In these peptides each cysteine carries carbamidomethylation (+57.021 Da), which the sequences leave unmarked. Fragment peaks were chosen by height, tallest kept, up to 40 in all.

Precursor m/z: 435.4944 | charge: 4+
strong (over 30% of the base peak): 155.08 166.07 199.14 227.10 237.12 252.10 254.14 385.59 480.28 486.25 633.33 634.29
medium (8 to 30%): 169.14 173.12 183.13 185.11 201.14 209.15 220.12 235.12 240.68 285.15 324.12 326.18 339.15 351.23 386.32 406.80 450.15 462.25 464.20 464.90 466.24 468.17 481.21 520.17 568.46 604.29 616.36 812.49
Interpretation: HNSEK[Label:13C(6)15N(2)]PPEPVK[Label:13C(6)15N(2)]PEVK[Label:13C(6)15N(2)] 99%
PTMs: a heavy SILAC label on K5, a heavy SILAC label on K11 and a heavy SILAC label on K15 | Formula: C58[13C]18H123N15[15N]6O24 | Matched intensity: 44% | Bonds covered: 10 of 14 | Source protein: Cysteine and histidine-rich domain-containing protein 1 (CHORDC1, Q9UHD1) | Position in protein: 64-78 | Species: Homo sapiens
Matched peaks: {"y1": 155.08, "y2-NH3": 237.12, "y4++": 240.68, "b2": 252.10, "y2": 254.14, "b3": 339.15, "b6++": 351.23, "y7++": 406.80, "b4-H2O": 450.15, "y4-H2O or y8-H2O++": 462.25, "b8++": 464.20, "b4": 468.17, "y4": 480.28, "y4 isotope": 481.21, "y9++": 520.17, "y10++": 568.46, "b5": 604.29, "y5": 616.36, "y7": 812.49}

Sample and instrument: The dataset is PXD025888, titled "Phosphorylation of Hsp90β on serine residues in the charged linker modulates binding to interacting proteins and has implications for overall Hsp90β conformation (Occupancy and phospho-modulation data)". The sample was taken from Homo sapiens. Instrument = Orbitrap Fusion. The fragment scans are low resolution (about ±0.5 m/z).